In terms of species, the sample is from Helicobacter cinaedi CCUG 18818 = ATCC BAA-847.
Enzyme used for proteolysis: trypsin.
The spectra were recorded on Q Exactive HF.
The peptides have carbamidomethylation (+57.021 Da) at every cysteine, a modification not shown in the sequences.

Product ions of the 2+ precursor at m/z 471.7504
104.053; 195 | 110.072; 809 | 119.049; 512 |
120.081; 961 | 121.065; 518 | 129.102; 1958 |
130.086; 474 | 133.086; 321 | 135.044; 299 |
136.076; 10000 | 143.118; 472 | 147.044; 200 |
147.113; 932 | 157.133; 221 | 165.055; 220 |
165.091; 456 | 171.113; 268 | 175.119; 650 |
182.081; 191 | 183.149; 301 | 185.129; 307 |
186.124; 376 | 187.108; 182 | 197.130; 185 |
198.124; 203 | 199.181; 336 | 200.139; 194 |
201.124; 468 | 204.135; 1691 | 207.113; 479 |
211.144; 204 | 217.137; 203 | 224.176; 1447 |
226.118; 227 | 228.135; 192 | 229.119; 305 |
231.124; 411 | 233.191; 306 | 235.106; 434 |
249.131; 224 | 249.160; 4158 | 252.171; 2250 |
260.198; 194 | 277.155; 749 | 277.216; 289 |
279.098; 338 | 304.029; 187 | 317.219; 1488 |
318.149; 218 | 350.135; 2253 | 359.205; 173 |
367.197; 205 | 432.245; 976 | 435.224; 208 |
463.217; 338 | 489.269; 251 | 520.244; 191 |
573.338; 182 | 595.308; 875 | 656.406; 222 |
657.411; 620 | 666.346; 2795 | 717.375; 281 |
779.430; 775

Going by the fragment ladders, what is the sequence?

For precursor m/z 471.7504 and charge 2+: neutral mass 941.486 Da.

We read the y series from the C-terminus, starting from water plus a proton (19.018):
y1 147.113: +128.095 = K
y2 204.135: +57.022 = G
y3 317.219: +113.084 = L/I
y4 432.245: +115.026 = D
y5 595.308: +163.063 = Y
y6 666.346: +71.038 = A
y7 779.430: +113.084 = L/I
From the end of the y ladder to the whole peptide (MH+): 163.06 = Y

Result: YLAYDLGK, 941.486 Da (calculated). The steps do not tell L from I, so the letters chosen there are not shown by the ladders.

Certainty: near certain
Ions assigned:
y1-18: 129.102
y1-17: 130.086
immonium Y: 136.076
int(LG-28): 143.118
y1: 147.113
int(LA-28): 157.133
int(LG): 171.113
int(LA): 185.129
y2-18: 186.124
y2-17: 187.108
int(DL-28): 201.124
y2: 204.135
int(AY-28): 207.113
int(DL): 229.119
int(AY): 235.106
a2: 249.160
b2: 277.155
int(YD): 279.098
y3: 317.219
int(AYD): 350.135
y4: 432.245
int(LAYD): 463.217
y5: 595.308
y6: 666.346
y7: 779.430